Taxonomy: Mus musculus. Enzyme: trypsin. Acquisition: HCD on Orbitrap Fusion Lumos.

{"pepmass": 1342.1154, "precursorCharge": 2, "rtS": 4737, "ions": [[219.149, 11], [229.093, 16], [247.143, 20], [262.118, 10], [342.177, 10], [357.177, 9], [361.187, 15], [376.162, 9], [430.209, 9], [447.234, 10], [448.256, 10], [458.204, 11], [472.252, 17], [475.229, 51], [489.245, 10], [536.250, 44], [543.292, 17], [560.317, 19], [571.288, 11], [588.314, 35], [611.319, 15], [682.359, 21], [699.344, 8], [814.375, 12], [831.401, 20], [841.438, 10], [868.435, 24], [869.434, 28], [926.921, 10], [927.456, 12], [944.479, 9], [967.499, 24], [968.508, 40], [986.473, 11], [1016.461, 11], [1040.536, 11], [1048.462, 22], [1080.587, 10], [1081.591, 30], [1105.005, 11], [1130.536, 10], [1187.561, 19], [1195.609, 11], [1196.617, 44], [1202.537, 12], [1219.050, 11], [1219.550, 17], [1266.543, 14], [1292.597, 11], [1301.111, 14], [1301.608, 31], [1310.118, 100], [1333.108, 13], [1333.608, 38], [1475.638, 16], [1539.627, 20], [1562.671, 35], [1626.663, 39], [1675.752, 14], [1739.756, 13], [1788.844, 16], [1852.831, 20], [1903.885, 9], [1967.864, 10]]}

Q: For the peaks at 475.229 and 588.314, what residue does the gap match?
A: For a gap of 113.085, the match is leucine or isoleucine (L/I), with residue mass 113.084.

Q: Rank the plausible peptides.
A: VFNNIGADLLSGSESENREDGM[Oxidation]QGK - very high

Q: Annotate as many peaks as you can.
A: prec-CH4SO^2 1310.118 | b4 475.229 | y5 536.250 | y15 1626.663 | prec-NH3^2 1333.608 | y15-CH4SO 1562.671 | b5 588.314 | y20^2 1048.462 | y14 1539.627 | b2 247.143 | b8 831.401 | y17 1852.831 | a5 560.317 | y23^2 13C 1219.550 | y5-CH4SO 472.252 | y17-CH4SO 1788.844 | y14-CH4SO 1475.638 | int NN 229.093 | b3 361.187 | y11 1266.543 | y16-CH4SO 1675.752 | y16 1739.756 | prec-H2O^2 1333.108 | b9-NH3 927.456 | b8-NH3 814.375 | y11-CH4SO 1202.537 | y20-CH4SO^2 1016.461 | b4-NH3 458.204 | y21^2 1105.005 | b10-NH3 1040.536 | a2 219.149 | b5-NH3 571.288 | y23^2 1219.050 | int NNI 342.177 | int FNNI 489.245 | y17^2 926.921 | y18 1967.864 | a4 447.234 | int FN 262.118 | int FNN 376.162 | int IGAD 357.177 | b9 944.479 | b7-NH3 699.344

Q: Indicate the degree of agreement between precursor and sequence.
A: By calculation the m/z is 1342.1168, which means an error of -1.1 ppm.

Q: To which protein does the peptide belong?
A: SCY1-like protein 2 (Scyl2, Q8CFE4), residues 648 to 672.

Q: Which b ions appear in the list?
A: b2, b3, b4, b5, b8 and b9.

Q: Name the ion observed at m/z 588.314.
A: You are looking at b5 at m/z 588.314, which corresponds to the first 5 residues (VFNNI), charge 1+.